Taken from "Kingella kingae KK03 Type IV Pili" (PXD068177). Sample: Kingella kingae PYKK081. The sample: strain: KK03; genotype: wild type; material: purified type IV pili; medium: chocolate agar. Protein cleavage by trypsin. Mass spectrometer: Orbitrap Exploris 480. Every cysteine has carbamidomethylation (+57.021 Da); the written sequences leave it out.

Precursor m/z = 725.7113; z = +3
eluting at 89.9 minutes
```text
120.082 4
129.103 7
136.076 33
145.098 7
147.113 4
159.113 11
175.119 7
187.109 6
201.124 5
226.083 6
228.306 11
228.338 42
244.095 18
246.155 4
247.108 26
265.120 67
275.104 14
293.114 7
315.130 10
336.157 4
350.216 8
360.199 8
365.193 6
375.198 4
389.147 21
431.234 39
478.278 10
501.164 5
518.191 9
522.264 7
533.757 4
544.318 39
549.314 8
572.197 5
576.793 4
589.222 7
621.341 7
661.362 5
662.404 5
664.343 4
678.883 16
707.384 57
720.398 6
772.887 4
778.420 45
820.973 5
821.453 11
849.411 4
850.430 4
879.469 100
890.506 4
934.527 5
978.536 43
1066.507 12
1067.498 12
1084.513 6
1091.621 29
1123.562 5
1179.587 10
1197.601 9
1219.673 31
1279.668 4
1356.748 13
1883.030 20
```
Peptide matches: {"EYNEALVHQLVTAYLANAR": "high"}
Modified residues: none
Cleavages seen: 13 of 18
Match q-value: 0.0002
Source protein: Large ribosomal subunit protein uL4 (rplD, A0AAX2J213)
Protein's organism: Kingella kingae
Fragment annotation: y8 (879.469); a2 (265.120); y6 (707.384); y7 (778.420); y9 (978.536); y5 (544.318); y4 (431.234); immonium Y (136.076); y11 (1219.673); y10 (1091.621); b3-H2O (389.147); y17 (1883.030); internal NE (244.095); y12^2+ (678.883); b2-H2O (275.104); y12 (1356.748); b9-NH3 (1067.498); b9-H2O (1066.507); b10-H2O (1179.587); internal NEA (315.130); internal LVHQ (478.278); b10 (1197.601); b4-H2O (518.191); internal LVH (350.216); y3 (360.199); b2 (293.114); b5-H2O (589.222); y1 (175.119); b9 (1084.513); internal VHQ (365.193); internal NE-H2O (226.083); internal VT (201.124); internal TAY (336.157); y2 (246.155); b9-H2O^2+ (533.757)